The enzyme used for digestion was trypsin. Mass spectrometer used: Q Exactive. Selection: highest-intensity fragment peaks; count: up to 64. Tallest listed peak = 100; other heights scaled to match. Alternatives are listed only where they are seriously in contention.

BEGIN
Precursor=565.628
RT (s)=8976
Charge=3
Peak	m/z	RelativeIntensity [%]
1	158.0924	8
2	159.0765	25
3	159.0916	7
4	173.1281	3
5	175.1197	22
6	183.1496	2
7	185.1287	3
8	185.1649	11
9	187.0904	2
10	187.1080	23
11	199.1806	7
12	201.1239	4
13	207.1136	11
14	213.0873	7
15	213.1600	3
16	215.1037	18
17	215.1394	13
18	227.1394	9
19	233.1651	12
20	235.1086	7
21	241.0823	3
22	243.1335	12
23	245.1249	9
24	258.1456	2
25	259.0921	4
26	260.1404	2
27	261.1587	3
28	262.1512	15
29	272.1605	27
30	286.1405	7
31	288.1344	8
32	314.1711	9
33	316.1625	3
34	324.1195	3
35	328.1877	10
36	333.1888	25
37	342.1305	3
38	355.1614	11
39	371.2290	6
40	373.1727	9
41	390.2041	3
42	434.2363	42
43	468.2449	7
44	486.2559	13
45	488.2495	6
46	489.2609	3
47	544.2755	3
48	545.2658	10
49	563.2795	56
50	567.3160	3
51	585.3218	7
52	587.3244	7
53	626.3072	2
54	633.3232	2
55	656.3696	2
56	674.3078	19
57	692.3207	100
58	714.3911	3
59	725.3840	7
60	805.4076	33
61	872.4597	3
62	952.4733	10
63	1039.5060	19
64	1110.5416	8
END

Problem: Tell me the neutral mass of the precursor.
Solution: 1693.862 Da, the result of (m/z minus 1.00728) times 3.

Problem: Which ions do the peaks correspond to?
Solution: 175.1197 (y1); 262.1512 (y2); 333.1888 (y3); 434.2363 (y4); 563.2795 (y5); 692.3207 (y6); 805.4076 (y7); 952.4733 (y8); 1039.5060 (y9); 1110.5416 (y10); 159.0765 (b2); 272.1605 (b3); 371.2290 (b4); 486.2559 (b5); 585.3218 (b6); 158.0924 (y1-NH3); 245.1249 (y2-NH3); 316.1625 (y3-NH3); 545.2658 (y5-H2O); 674.3078 (y6-H2O); 468.2449 (b5-H2O); 567.3160 (b6-H2O); 725.3840 (b8-H2O); 872.4597 (b9-H2O); 185.1287 (AL internal); 185.1649 (LV-CO internal); 187.1080 (VD-CO internal); 207.1136 (SF-CO internal); 213.1600 (LV internal); 215.1037 (VD internal); 215.1394 (IE-CO internal); 233.1651 (FI-CO internal); 235.1086 (SF internal); 241.0823 (EE-H2O internal); 243.1335 (IE internal); 258.1456 (VAS internal); 259.0921 (EE internal); 261.1587 (FI internal); 286.1405 (DVA internal); 314.1711 (VDV internal); 328.1877 (LVD internal); 373.1727 (DVAS internal); 390.2041 (FIE internal)

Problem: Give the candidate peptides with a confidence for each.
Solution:
1) SALVDVASFIEETASR - very high, 99%

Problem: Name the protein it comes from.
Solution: 3-isopropylmalate dehydratase (LEU2, B8CEE0, Thalassiosira pseudonana), residues 112 to 127.

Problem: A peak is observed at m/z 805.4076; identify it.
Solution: Ion: y7. m/z: 805.4076. Corresponds to the last 7 residues (IEETASR), charge 1+.

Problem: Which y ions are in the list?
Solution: y1, y2, y3, y4, y5, y6, y7, y8, y9 and y10.